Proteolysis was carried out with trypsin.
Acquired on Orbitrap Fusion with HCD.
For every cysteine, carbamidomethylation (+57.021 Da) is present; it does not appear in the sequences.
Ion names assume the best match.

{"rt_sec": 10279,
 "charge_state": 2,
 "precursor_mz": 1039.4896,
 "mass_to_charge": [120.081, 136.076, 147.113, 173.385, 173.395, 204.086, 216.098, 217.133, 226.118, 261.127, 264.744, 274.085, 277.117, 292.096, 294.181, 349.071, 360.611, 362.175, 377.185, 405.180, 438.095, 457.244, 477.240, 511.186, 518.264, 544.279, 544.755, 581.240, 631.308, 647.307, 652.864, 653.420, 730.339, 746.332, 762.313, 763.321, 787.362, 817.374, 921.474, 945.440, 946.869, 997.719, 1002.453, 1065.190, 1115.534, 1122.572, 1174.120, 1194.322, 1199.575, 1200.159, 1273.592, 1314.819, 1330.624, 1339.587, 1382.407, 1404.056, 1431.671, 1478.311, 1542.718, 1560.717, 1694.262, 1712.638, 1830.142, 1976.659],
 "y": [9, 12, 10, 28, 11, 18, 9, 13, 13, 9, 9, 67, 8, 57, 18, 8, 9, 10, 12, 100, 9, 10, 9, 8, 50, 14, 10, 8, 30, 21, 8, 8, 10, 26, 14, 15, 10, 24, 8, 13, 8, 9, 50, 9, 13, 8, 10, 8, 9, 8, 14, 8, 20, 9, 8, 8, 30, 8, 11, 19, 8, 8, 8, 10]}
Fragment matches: 147.113 y1 | 294.181 y2 | 457.244 y3 | 544.279 y4 | 631.308 y5 | 746.332 y6 | 817.374 y7 | 1002.453 y9 | 1115.534 y10 | 1330.624 y13 | 1431.671 y14 | 1560.717 y15 | 292.096 b2 | 405.180 b3 | 518.264 b4 | 647.307 b5 | 1542.718 y15-18 | 274.085 b2-18 | 730.339 b6-18 | 787.362 b7-18 | 377.185 a3 | 216.098 TGG internal | 261.127 M(ox)L internal | 120.081 immonium F | 136.076 immonium Y
Possible sequences:
* (carb)-TM(ox)LLETGGTIGQADSSYFK [high]
Modifications: carbamylation on the N-terminus and oxidation on M2
Molecular formula: C89H140N22O33S
Precursor mass error: -1.3 ppm
Intensity explained: 62%
Measured neutral mass: 2076.965 Da